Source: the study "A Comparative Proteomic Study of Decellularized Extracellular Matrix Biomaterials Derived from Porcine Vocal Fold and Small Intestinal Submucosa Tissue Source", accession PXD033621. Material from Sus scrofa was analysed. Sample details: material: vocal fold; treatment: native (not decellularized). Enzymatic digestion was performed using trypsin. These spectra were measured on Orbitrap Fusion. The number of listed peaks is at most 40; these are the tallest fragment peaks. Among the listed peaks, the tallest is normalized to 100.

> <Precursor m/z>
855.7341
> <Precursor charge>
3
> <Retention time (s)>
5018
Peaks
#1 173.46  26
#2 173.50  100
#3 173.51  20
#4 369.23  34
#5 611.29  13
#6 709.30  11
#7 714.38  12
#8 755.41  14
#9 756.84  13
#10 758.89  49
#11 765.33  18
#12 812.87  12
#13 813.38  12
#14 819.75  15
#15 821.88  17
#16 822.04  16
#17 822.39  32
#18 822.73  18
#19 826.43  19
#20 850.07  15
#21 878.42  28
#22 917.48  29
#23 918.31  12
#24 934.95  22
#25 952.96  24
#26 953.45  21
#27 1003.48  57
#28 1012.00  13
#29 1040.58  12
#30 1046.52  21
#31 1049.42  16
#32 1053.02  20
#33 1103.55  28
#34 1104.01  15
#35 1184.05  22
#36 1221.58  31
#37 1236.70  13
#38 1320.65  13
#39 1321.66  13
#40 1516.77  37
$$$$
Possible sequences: {"TPC(+58.01)TVTC(+58.01)NIPVVSGKEC(+58.01)EEIIR": 0.90}
Modified residues: carboxymethylation on C3, carboxymethylation on C7 and carboxymethylation on C17
Elemental formula: C106H177N27O40S3
Monoisotopic mass: 2564.1808 Da
Precursor mass error: -0.1 ppm
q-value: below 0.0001
Measured neutral mass: 2564.180 Da
Residues the ladder does not order: T1-P2, C7-I9, P10-V11, S13-R22
What each peak is: y10^2 at 611.29 | y13^2 at 758.89 | p-NH3^3 at 850.07 | y16^2 at 952.96 | y17^2 at 1003.48 | y18^2 at 1053.02 | y19^2 at 1103.55 | y20^2 at 1184.05 | y10 at 1221.58 | y11 at 1320.65 | y11 iso1 at 1321.66 | y13 at 1516.77